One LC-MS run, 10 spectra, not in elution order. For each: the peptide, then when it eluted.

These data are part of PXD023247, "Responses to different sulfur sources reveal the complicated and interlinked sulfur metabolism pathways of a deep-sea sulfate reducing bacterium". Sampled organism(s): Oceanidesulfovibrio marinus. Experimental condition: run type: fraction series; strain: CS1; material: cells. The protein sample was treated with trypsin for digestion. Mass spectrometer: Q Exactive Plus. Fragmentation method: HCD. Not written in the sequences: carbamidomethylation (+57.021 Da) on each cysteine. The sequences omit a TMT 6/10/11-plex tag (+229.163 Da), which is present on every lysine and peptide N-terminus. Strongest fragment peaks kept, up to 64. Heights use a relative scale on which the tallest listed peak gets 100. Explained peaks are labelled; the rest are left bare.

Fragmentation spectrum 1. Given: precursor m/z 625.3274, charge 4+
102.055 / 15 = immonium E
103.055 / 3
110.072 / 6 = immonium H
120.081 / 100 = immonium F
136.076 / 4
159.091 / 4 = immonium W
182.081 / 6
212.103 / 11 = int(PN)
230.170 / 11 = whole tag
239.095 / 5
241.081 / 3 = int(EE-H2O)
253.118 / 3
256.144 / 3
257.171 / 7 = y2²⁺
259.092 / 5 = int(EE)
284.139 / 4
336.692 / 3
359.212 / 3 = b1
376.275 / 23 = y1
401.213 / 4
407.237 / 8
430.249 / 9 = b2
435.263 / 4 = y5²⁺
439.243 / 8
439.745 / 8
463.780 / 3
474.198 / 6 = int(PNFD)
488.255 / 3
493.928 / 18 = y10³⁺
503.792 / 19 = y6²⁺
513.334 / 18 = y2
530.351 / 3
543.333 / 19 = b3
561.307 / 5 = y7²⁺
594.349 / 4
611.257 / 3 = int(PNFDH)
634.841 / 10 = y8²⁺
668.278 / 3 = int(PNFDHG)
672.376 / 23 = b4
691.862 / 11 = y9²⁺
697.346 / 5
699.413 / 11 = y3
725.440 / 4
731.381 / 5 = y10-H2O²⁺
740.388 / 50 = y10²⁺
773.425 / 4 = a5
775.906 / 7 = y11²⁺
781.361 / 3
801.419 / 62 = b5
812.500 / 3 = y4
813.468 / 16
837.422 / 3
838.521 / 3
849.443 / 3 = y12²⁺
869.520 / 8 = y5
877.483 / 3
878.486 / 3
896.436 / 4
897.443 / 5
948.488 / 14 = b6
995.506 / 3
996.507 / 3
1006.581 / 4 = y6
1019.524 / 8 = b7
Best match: EALEEFAPNFDHGLWHK
Confidence: 99%
RT: 45.9 min

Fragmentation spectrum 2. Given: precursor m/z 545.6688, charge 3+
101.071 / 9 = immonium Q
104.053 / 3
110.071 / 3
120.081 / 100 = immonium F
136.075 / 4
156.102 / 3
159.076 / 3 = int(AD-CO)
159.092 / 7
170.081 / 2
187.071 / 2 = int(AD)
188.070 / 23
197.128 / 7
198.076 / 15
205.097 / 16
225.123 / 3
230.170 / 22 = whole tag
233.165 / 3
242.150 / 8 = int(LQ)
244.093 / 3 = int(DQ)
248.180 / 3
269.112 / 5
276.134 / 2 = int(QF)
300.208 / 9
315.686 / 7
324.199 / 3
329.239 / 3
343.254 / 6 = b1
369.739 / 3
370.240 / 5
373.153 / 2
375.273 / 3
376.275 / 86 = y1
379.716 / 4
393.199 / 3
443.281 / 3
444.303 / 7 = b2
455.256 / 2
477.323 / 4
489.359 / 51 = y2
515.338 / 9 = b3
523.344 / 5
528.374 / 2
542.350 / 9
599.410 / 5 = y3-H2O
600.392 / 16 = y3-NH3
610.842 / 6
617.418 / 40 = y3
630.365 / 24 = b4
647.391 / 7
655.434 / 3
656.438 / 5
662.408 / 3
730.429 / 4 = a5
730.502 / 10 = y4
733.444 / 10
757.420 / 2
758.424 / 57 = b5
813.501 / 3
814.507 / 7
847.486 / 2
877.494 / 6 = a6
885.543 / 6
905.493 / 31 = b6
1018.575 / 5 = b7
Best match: LTADQFLQLK
Confidence: 99%
RT: 49.7 min

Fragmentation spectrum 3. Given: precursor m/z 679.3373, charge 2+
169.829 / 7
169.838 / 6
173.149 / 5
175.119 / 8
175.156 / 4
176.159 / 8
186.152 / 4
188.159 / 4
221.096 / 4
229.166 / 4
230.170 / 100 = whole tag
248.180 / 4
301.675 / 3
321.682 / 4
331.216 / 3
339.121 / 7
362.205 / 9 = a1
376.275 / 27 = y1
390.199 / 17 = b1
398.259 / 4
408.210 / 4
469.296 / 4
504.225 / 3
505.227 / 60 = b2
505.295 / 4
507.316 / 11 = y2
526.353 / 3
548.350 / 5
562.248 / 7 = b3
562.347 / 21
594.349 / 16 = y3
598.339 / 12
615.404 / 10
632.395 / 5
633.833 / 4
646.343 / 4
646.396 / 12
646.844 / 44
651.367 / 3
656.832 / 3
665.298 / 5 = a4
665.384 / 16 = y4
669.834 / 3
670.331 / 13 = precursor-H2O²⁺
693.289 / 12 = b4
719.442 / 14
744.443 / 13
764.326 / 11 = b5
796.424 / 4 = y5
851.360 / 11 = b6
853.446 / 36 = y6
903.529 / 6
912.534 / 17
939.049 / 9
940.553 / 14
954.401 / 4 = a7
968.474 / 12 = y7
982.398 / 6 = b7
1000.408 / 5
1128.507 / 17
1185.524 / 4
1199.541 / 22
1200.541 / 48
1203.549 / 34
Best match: CDGMASMK
Confidence: 99%
RT: 21.8 min

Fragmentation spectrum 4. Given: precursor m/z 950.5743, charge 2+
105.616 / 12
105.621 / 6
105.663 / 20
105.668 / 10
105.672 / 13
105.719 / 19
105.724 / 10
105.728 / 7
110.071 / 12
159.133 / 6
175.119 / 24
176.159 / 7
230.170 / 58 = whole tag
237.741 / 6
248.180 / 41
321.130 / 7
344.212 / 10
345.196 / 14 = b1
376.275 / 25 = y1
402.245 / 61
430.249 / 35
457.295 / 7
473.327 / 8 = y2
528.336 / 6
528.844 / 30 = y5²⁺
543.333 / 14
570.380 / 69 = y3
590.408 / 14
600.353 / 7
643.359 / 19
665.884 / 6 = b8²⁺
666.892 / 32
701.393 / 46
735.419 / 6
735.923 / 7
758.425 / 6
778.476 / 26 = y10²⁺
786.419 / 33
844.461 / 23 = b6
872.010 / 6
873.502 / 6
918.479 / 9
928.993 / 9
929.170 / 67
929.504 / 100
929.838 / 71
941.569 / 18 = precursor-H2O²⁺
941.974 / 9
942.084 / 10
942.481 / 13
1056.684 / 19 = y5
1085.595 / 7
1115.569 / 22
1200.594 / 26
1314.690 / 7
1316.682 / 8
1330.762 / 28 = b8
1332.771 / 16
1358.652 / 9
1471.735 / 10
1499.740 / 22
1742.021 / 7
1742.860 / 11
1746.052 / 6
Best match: DLGTLDKEPPK
Confidence: 99%
RT: 31.0 min

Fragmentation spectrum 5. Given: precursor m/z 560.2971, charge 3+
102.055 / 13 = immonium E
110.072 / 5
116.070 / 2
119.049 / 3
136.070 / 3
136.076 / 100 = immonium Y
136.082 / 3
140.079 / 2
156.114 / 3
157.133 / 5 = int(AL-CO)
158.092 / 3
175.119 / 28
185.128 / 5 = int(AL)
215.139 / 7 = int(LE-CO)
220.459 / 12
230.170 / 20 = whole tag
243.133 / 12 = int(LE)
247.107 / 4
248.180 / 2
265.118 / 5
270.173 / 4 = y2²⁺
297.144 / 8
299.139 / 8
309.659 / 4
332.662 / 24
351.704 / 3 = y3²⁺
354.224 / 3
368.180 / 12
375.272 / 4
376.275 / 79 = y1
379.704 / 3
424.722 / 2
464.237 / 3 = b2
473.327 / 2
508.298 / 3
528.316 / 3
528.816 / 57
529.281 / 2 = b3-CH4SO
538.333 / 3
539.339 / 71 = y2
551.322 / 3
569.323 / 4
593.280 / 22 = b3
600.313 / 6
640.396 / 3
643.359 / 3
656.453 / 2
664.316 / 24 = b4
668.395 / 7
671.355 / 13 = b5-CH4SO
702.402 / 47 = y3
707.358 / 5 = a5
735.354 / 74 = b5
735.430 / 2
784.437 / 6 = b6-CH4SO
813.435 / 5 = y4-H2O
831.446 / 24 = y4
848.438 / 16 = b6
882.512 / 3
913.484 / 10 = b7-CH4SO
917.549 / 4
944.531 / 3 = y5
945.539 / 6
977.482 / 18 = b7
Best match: SM[+15.9949]EAALEYYK
Confidence: 99%
RT: 31.2 min

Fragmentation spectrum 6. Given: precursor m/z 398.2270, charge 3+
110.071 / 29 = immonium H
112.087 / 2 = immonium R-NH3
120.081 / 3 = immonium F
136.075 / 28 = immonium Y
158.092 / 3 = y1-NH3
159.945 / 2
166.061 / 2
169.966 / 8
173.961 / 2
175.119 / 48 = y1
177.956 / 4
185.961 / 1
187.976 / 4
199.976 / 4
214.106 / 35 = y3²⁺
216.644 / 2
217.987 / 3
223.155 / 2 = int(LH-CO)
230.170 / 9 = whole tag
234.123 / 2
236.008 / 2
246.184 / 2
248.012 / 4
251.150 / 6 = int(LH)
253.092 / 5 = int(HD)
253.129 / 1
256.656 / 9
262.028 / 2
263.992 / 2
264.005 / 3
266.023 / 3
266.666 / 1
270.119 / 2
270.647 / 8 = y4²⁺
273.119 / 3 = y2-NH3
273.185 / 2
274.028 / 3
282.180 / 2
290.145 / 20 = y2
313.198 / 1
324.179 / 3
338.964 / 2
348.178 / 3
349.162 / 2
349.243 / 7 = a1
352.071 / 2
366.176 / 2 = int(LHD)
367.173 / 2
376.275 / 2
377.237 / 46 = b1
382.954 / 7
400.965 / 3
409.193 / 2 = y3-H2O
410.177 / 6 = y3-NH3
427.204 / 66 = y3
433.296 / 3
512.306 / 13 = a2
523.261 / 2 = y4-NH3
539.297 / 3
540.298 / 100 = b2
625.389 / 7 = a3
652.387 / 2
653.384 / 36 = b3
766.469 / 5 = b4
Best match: FYILHDR
Confidence: 99%
RT: 31.8 min

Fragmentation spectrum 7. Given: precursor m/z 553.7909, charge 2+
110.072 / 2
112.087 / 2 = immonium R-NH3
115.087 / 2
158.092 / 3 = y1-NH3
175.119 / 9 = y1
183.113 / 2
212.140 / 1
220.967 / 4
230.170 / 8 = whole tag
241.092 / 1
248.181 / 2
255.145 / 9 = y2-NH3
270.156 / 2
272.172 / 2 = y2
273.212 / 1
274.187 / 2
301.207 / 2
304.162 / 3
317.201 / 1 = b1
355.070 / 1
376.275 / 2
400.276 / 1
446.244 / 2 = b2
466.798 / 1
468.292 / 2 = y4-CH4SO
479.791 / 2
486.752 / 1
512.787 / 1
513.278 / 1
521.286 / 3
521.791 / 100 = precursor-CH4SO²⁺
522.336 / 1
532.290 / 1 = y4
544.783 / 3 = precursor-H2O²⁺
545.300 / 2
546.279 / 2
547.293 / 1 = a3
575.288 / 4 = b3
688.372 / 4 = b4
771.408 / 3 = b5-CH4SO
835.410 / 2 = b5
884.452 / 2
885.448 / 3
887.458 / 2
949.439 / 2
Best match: SEELM[+15.9949]PR
Confidence: 99%
RT: 13.6 min

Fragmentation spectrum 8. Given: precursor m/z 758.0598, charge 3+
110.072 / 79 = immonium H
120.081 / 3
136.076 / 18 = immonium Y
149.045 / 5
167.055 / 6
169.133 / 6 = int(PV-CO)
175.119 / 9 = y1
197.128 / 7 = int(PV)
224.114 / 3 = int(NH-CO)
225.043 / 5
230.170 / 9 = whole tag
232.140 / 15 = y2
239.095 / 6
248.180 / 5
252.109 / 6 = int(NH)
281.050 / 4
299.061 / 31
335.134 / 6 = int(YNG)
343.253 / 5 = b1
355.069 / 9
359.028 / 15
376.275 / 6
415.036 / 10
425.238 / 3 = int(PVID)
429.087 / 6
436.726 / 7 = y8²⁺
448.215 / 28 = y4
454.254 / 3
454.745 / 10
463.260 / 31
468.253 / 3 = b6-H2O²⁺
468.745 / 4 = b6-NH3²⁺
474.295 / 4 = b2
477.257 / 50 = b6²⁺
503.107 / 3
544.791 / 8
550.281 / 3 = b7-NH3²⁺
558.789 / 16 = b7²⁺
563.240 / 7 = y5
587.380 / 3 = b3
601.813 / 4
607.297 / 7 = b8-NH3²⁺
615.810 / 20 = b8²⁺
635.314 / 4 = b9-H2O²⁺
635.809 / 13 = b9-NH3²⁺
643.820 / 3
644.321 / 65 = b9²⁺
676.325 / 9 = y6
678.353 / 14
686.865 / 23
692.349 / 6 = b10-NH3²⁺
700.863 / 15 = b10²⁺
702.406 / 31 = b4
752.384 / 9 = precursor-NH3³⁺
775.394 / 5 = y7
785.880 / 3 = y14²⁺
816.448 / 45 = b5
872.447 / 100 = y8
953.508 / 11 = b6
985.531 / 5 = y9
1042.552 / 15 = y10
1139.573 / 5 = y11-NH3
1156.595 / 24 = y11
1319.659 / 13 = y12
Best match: LMLDNHYNGLPVIDSEGR
Confidence: 99%
RT: 43.9 min

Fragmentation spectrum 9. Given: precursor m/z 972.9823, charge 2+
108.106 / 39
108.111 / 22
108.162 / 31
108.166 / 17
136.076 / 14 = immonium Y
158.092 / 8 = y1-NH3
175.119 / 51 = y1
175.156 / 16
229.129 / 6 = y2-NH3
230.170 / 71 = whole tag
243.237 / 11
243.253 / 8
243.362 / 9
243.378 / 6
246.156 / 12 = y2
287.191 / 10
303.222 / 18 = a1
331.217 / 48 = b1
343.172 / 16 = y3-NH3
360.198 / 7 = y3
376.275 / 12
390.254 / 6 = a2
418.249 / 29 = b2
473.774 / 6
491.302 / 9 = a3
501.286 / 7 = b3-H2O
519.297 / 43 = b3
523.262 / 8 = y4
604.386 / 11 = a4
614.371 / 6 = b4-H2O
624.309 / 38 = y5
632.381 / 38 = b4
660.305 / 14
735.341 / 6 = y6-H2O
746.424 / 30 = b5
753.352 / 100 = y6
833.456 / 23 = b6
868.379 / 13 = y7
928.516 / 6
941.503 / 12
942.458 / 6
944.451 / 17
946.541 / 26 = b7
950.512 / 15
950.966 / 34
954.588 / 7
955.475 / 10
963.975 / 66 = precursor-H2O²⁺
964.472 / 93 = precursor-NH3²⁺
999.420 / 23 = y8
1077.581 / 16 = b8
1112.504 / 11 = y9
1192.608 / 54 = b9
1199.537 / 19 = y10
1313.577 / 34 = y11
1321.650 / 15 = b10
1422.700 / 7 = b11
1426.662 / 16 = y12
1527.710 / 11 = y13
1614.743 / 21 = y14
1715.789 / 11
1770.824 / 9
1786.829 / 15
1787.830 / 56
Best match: TSTINSIMDETYNAR
Confidence: 99%
RT: 37.6 min

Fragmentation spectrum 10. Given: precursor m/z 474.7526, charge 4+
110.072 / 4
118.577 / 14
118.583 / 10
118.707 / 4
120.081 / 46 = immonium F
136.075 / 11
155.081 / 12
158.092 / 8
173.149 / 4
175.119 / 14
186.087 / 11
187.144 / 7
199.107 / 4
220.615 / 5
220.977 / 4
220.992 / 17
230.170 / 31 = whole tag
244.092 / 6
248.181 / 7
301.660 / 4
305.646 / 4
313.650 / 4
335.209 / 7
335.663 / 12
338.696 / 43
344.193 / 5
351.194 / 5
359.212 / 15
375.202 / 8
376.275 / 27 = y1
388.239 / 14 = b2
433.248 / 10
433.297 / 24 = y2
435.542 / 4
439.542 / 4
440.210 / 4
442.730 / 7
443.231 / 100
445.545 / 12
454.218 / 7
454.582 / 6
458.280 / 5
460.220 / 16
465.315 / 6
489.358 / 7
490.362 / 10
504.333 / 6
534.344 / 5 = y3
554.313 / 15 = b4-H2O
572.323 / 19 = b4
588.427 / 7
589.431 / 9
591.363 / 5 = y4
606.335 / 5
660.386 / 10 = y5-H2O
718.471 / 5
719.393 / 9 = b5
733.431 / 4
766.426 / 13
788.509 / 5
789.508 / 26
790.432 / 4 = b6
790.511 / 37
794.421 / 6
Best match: TGPSFANANESGTGK
Confidence: 99%
RT: 22.5 min